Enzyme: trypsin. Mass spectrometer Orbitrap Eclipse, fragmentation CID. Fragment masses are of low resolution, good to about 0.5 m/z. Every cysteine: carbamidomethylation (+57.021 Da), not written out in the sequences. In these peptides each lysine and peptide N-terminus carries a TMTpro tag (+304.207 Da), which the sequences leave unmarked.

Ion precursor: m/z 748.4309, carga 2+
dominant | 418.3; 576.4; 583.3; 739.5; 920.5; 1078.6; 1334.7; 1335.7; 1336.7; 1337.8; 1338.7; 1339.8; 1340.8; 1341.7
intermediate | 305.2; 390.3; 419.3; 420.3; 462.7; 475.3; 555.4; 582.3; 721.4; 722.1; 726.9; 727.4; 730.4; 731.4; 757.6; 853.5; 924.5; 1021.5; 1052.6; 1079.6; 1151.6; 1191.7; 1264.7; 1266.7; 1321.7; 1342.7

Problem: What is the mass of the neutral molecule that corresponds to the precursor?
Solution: The expression (m/z − 1.00728) × 2 evaluates to 1494.847 Da.

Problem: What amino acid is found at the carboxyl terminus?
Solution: R, arginine.

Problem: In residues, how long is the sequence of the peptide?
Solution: Length: 12 residues.

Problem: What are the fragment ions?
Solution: 390.3 [a1] | 418.3 [b1] | 419.3 [b1 isotope] | 475.3 [b2] | 555.4 [y5-17] | 576.4 [b3] | 721.4 [b4-18] | 757.6 [y8] | 853.5 [b6] | 920.5 [y9] | 924.5 [b7] | 1021.5 [y10] | 1052.6 [b8] | 1078.6 [y11] | 1079.6 [y11 isotope] | 1151.6 [b9] | 1264.7 [b10] | 1321.7 [b11]

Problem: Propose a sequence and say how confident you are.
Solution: LGTYGGAQVLGR
Probability correct: 99%

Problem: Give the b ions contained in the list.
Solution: b1, b2, b3, b6, b7, b8, b9, b10 and b11.

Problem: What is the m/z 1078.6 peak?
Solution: m/z 1078.6 is identified as y11, representing the last 11 residues (GTYGGAQVLGR), charge 1+.

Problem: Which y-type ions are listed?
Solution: y8, y9, y10 and y11.

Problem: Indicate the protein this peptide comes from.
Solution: Guanine deaminase (KY5_6546, A0A291QJA6), residues 373 to 384 (shared; other genes: 1).